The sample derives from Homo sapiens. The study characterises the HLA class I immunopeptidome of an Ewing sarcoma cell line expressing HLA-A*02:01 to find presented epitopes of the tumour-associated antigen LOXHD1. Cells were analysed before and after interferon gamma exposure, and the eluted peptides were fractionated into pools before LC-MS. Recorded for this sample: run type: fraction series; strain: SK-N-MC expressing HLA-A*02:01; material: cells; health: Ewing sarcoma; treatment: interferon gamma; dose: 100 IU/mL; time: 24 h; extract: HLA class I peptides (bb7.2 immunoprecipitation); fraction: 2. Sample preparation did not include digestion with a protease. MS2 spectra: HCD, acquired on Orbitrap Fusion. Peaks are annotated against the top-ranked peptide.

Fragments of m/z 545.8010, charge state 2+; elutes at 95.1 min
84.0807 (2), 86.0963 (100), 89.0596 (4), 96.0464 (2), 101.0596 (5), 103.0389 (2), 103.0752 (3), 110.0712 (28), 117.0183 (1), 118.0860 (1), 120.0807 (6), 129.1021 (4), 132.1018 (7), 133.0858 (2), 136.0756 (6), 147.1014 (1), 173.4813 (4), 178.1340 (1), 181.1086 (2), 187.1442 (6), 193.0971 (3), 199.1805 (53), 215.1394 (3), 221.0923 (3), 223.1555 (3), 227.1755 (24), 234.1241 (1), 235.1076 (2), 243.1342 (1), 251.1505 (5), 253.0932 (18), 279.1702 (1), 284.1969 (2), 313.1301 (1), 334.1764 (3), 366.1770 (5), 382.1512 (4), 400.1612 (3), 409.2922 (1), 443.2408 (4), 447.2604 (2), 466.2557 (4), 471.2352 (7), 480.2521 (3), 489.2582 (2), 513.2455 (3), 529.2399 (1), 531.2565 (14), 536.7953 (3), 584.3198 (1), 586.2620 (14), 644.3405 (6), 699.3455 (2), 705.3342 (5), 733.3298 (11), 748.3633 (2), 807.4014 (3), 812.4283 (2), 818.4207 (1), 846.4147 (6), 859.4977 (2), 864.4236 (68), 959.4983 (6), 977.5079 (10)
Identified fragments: y1 +L (132.1018), y2 +F (279.1702), y4 +HD (531.2565), y5 +L (644.3405), y6 +Y (807.4014), y7 +G (864.4236), y8 +L (977.5079), y8²⁺ (489.2582), b2 +LL (227.1755), b3 +G (284.1969), b4 +Y (447.2604), b7 +LHD (812.4283), b8 +F (959.4983), b8²⁺ (480.2521), y4-H2O (513.2455), y7-H2O (846.4147), a2 (199.1805), p-H2O²⁺ (536.7953), int. GY-CO (193.0971), int. GY (221.0923), int. LH-CO (223.1555), int. LH (251.1505), int. HD (253.0932), int. LGY (334.1764), int. LHD (366.1770), int. HDF (400.1612), int. GYLH (471.2352), int. YLHD (529.2399), imm(L/I) (86.0963), imm(H) (110.0712), imm(F) (120.0807), imm(Y) (136.0756)
Likeliest peptide: LLGYLHDFL
Probability correct: 99%
PTMs: none; Precursor error: +1.4 ppm; Share of listed intensity explained: 80%; Backbone bonds with an ion: 7 of 8; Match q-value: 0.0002; Neutral mass: 1089.587 Da; Residues whose order the peaks leave open: H6-D7